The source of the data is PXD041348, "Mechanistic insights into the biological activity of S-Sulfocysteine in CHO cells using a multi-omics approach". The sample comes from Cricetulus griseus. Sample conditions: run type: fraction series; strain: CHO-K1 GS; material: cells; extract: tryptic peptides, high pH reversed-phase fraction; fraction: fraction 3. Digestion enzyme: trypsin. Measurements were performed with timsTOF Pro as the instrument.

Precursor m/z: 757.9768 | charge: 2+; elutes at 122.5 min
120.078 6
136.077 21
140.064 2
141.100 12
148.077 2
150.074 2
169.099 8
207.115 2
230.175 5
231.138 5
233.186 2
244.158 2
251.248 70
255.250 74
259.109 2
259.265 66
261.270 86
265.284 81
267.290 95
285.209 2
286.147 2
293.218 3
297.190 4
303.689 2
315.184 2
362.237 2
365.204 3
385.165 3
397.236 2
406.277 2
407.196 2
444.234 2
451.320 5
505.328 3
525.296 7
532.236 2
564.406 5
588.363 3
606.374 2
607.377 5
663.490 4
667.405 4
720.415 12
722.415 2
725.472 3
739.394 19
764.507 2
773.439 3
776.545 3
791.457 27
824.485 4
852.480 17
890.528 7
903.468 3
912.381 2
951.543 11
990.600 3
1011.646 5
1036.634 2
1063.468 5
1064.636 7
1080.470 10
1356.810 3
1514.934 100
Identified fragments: y1 +K(+304.21) (451.32), y2 +I (564.41), y4 +LV (776.55), b1 +(+304.21)-G (362.24), b2 +Y (525.30), b4 +VD (739.39), b5 +L (852.48), b6 +V (951.54), b7 +I (1064.64), a5 (824.49), a7 (1036.63), p (1514.93), Imm-Y (136.08)
Peptide: (+304.21)-GYVDLVIK(+304.21), 90%
Chemical formula: C59[13C]14H121N11[15N]4O18 | Calculated monoisotopic mass: 1513.9365 Da | Error: +1.7 ppm | Intensity explained: 23% | From protein: NADH-cytochrome b5 reductase (LOC100752211, G3H3L4) | Protein positions: 108-115 | Protein's organism: Cricetulus griseus | Measured neutral mass: 1513.939 Da